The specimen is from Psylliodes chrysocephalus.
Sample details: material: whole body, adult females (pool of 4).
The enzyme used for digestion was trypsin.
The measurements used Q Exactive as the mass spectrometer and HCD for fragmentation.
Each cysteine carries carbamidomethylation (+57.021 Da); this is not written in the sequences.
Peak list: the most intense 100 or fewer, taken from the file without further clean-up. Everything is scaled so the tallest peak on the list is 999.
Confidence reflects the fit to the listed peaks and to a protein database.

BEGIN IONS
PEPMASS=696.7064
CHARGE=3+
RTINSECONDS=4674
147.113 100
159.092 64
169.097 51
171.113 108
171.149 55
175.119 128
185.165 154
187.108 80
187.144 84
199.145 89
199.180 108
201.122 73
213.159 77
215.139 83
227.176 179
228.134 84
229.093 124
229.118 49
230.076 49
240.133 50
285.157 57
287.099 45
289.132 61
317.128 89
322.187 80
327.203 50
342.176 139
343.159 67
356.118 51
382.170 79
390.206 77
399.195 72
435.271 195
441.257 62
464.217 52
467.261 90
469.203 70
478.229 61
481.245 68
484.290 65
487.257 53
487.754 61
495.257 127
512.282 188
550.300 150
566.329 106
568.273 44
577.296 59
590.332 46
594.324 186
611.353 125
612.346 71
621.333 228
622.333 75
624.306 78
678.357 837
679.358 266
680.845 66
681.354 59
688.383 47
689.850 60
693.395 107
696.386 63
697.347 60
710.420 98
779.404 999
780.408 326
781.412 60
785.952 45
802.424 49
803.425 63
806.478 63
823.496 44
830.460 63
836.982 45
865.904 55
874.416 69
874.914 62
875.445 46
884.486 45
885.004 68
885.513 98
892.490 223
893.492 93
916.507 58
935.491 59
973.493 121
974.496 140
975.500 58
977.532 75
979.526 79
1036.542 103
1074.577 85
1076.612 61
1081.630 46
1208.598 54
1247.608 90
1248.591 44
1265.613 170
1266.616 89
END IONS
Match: GINNLVVIGGDGSLTGADLFR
Conf.: 0.99
Protein: ATP-dependent 6-phosphofructokinase (PSYICH_LOCUS2601, A0A9P0CLU4) | Protein positions: 115-135 | Taxon: Psylliodes chrysocephalus
Peak annotations:
  779.404 y7
  678.357 y6
  780.408 y7 iso1
  679.358 y6 iso1
  621.333 y5
  892.490 y8
  435.271 y3
  512.282 b5
  594.324 b6-NH3
  1265.613 y13
  185.165 int. LV-CO
  550.300 y4
  342.176 int. INN
  175.119 y1
  495.257 b5-NH3
  611.353 b6
  229.093 int. NN
  171.113 b2
  693.395 b7-NH3
  1036.542 y10
  710.420 b7
  893.492 y8 iso1
  1247.608 y13-H2O
  199.145 int. VV
  1266.616 y13 iso1
  228.134 int. IN
  187.144 int. LT-CO
  215.139 int. LT
  322.187 y2
  382.170 b4-NH3
  979.526 y9
  624.306 y13-H2O²⁺
  213.159 int. LV
  390.206 y7²⁺
  622.333 y5 iso1
  201.122 int. SL
  399.195 b4
  343.159 int. IGGD
  680.845 y14-H2O²⁺
  484.290 a5
  806.478 b8-NH3
  781.412 y7 iso2
  689.850 y14²⁺
  285.157 b3
  171.149 int. VV-CO
  1208.598 y12
  327.203 int. NLV
  229.118 int. DL
  230.076 int. GGD
  287.099 int. GGDG
  823.496 b8
  1248.591 y13-NH3